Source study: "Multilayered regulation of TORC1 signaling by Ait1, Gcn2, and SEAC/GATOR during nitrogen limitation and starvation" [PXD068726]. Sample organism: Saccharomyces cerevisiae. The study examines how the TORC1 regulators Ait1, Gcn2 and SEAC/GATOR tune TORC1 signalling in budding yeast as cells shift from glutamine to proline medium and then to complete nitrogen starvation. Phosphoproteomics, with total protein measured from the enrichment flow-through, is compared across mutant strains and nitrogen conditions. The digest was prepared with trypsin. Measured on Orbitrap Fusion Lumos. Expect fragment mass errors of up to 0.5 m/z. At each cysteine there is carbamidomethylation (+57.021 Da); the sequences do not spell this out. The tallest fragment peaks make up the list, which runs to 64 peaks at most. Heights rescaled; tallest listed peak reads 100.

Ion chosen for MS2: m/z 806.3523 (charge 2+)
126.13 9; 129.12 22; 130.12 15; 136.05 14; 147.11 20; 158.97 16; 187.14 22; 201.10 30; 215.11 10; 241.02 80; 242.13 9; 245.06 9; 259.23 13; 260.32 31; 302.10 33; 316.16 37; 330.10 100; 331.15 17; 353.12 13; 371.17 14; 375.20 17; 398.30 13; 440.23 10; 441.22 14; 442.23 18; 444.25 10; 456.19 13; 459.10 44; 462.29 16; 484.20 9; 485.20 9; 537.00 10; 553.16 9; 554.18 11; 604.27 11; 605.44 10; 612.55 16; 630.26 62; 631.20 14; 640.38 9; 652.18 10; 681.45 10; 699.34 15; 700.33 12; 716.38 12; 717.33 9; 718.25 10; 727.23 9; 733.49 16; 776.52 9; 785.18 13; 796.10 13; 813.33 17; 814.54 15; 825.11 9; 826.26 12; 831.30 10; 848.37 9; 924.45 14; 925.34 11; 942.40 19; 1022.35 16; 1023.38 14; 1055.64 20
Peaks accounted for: y1-H2O (129.12) | y1 (147.11) | b2-H2O (241.02) | y2 (260.32) | a3 (302.10) | b3 (330.10) | y3 (375.20) | b4-H2O (441.22) | y4-H2O (444.25) | y8++ (456.19) | b4 (459.10) | y4 (462.29) | b5-H2O (554.18) | y6 (630.26) | y6 isotope (631.20) | y7-H3PO4 (699.34) | y8-H3PO4 (813.33) | y9-H3PO4 (942.40)
Assignment: [+42.0106]-TDAEIENS[+79.9663]PASDLK 0.99
PTMs: acetylation on the N-terminus and phosphorylation on S8
Calculated mass: 1610.6713 Da
Protein's organism: Saccharomyces cerevisiae
Order taken from the database: T1-A3, I5-E6, N7-S8, P9-A10